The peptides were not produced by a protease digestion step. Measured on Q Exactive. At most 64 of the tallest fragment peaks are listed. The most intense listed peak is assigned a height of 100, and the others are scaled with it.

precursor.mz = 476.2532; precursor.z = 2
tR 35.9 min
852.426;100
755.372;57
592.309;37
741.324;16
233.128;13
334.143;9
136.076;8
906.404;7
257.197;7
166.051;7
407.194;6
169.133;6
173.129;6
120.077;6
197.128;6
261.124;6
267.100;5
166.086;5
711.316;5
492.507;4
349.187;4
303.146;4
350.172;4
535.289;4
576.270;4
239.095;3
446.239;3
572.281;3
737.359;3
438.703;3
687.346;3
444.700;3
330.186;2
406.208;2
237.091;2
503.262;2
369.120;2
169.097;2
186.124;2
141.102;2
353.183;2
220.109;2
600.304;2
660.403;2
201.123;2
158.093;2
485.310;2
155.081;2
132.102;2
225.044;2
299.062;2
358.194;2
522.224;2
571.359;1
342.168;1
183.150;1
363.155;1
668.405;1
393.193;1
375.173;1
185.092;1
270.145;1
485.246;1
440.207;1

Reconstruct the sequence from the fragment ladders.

The precursor's neutral mass is 950.492 Da, given m/z 476.2532 and charge 2+.

y ions, from the C-terminus, starting at water plus a proton (19.018):
y1 166.086: +147.068 = F
y3 350.172: +184.086 = a mass that would fit P + S
y4 407.194: +57.022 = G
y5 535.289: +128.095 = K
y6 592.309: +57.020 = G
y7 755.372: +163.063 = Y
y8 852.426: +97.054 = P
The gap from the last y ion to the whole peptide (MH+) is 99.07, which corresponds to V

Reading, N- to C-terminus: VPYGKG<gap 184.086>F (unresolved stretches are given as masses).

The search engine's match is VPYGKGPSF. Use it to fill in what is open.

The gap of 184.086 is PS, calculated 184.085.
Whole peptide: calculated 950.486 Da, measured 950.492.

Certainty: very high
Peak identities:
166.086: y1
350.172: y3
407.194: y4
535.289: y5
592.309: y6
755.372: y7
852.426: y8
197.128: b2
737.359: y7-H2O
169.133: a2
155.081: internal GP
185.092: internal PS
186.124: internal GK
233.128: internal PY-CO
261.124: internal PY
349.187: internal YGK
406.208: internal YGKG
446.239: internal PYGK
503.262: internal PYGKG
136.076: imm Y